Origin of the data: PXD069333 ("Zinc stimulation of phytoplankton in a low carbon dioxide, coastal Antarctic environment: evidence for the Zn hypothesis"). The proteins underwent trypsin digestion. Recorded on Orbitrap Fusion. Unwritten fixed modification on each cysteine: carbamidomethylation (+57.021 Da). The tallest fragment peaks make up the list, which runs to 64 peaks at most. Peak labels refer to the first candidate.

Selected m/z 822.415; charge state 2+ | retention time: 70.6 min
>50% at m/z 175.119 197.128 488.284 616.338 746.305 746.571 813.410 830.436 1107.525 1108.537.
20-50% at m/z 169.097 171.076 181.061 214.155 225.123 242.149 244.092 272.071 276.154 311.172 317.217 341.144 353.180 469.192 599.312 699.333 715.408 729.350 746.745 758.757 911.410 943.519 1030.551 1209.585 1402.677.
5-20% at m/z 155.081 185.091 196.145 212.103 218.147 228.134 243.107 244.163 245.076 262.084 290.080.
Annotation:
317.217 → y3
488.284 → y5
616.338 → y6
715.408 → y7
830.436 → y8
943.519 → y9
1030.551 → y10
1402.677 → y13
242.149 → b2
599.312 → y6-NH3
225.123 → b2-NH3
353.180 → b3-H2O
469.192 → b4-NH3
911.410 → b8-H2O
214.155 → a2
813.410 → precursor-H2O++
228.134 → internal-VQ
243.107 → internal-GNA
244.092 → internal-DQ
245.076 → internal-ED
Match: QLEDQSIDVQGNAVK
Posterior probability: 99%
Calculated monoisotopic mass: 1642.8162 Da
Share of listed intensity explained: 46%
Backbone bonds with an ion: 8 of 14
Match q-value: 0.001
Order taken from the database: Q1-L2, E3-Q5, G11-N12, A13-K15